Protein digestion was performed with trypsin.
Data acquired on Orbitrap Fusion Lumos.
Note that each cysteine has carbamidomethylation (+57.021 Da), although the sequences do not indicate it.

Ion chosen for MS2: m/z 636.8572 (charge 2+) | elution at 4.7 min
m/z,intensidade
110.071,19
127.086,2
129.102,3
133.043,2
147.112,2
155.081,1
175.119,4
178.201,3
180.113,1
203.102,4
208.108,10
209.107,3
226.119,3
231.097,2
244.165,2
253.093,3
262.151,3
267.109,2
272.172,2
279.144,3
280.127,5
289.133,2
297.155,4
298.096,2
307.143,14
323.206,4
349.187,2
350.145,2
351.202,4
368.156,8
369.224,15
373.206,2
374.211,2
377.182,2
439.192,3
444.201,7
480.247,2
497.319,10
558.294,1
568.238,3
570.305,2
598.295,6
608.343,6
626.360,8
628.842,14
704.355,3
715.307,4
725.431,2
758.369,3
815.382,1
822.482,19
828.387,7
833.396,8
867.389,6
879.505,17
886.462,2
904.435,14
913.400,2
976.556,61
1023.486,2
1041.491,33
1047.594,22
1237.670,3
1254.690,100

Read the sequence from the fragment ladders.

Precursor at m/z 636.8572 and 2+, hence neutral mass 1271.700 Da.

y series, read from the C-terminus, beginning at water plus a proton (19.018):
y1 175.119: +156.101 = R
y2 272.172: +97.053 = P
y3 369.224: +97.052 = P
y4 497.319: +128.095 = K
y5 626.360: +129.041 = E
y6 725.431: +99.071 = V
y7 822.482: +97.051 = P
y8 879.505: +57.023 = G
y9 976.556: +97.051 = P
y10 1047.594: +71.038 = A
MH+ exceeds the last y ion by 225.11, corresponding to perhaps P + Q (order unknown)

b ladder (N-terminus first), start = proton (1.007):
b2 226.119: +225.112 = perhaps P + Q (order unknown)
b3 297.155: +71.036 = A

The steps fix [225.112]APGPVEKPPR, where a mass stands for residues that they leave open.

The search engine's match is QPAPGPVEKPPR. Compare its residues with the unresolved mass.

225.112 = QP (calculated 225.111)
Whole peptide: calculated 1271.699 Da, measured 1271.700.

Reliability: very strong
Peak labels: y9 976.56 | y10 1047.59 | y7 822.48 | y8 879.51 | y3 369.22 | b2-H2O 208.11 | y4 497.32 | y5 626.36 | internal PGPVEK 608.34 | b3-NH3 280.13 | b3 297.16 | internal KPP 323.21 | internal PGPV 351.20 | y1 175.12 | b2 226.12 | b3-H2O 279.14 | internal PGPVE 480.25 | b4-NH3 377.18 | y6 725.43 | y2 272.17